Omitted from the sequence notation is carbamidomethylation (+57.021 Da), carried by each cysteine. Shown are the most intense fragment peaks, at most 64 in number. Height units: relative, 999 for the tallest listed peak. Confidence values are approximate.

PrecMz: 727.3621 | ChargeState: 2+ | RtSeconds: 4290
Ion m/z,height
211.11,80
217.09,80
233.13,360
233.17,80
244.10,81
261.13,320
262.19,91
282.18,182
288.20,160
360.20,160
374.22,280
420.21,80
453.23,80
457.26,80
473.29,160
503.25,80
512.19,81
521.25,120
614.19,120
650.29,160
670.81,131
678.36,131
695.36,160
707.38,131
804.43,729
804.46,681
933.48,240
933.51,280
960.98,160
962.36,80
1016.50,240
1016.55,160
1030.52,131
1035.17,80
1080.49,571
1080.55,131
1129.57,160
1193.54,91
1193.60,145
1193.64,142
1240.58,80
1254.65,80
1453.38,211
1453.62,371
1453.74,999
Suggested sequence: M[Oxidation]LLM[Oxidation]EPAYINAR
Assignment confidence: firm, 99%
Mods: oxidation on M1 and oxidation on M4
Chemical formula: C63H104N16O19S2
Intensity explained: 42%
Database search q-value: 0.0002
Neutral mass: 1452.710 Da
Residues the ladder does not order: M1-L2, A7-Y8, N10-R12
Peak labels: 360.20 = y3, 473.29 = y4, 707.38 = y6, 804.43 = y7, 933.48 = y8, 1193.60 = y10, 261.13 = b2, 374.22 = b3, 521.25 = b4, 650.29 = b5, 233.13 = a2, 1453.74 = precursor

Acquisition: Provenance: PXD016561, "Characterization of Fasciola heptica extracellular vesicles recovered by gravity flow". The sample under study is from Fasciola hepatica. Sample conditions: material: extracellular vesicles from excretory-secretory products; time: adult stage, 5 h culture; extract: gravity flow dialysis isolation. Digestion of the proteins employed trypsin.